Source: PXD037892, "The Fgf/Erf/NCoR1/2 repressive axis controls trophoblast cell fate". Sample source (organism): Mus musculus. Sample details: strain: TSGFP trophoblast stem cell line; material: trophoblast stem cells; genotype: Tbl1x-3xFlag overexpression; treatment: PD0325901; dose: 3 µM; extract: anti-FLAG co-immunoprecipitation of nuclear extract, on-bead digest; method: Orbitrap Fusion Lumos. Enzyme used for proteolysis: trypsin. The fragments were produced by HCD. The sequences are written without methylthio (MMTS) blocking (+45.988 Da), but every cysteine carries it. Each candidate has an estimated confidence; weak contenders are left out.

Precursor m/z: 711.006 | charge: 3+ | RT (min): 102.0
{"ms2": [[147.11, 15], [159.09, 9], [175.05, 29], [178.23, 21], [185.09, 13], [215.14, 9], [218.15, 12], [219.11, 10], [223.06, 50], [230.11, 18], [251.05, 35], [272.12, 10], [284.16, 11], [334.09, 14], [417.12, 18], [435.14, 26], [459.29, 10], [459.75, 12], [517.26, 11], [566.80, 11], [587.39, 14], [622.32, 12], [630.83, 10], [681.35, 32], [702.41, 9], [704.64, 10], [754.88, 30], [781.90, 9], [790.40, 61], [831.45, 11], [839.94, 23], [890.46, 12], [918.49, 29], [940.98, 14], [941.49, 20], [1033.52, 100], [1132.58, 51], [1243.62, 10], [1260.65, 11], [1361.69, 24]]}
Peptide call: TCTTVAFTQVN[Deamidated]SEDKGALAK
Confidence: firm, 99%
Mods: deamidation on N11
Monoisotopic mass: 2129.9973 Da
Intensity explained: 83%
Organism: Mus musculus
Residues whose order the peaks leave open: T1-C2, G16-L18
Annotated peaks: 147.11 (y1), 218.15 (y2), 459.29 (y5), 587.39 (y6), 702.41 (y7), 831.45 (y8), 918.49 (y9), 459.75 (y9(2+)), 1033.52 (y10), 517.26 (y10(2+)), 1132.58 (y11), 566.80 (y11(2+)), 1260.65 (y12), 630.83 (y12(2+)), 1361.69 (y13), 681.35 (y13(2+)), 754.88 (y14(2+)), 790.40 (y15(2+)), 839.94 (y16(2+)), 890.46 (y17(2+)), 940.98 (y18(2+)), 251.05 (b2), 1243.62 (y12-17), 622.32 (y12-17(2+)), 334.09 (b3-18), 435.14 (b4-18), 223.06 (a2), 219.11 (int. AF), 230.11 (int. TQ), 941.49 (y18(2+) iso1)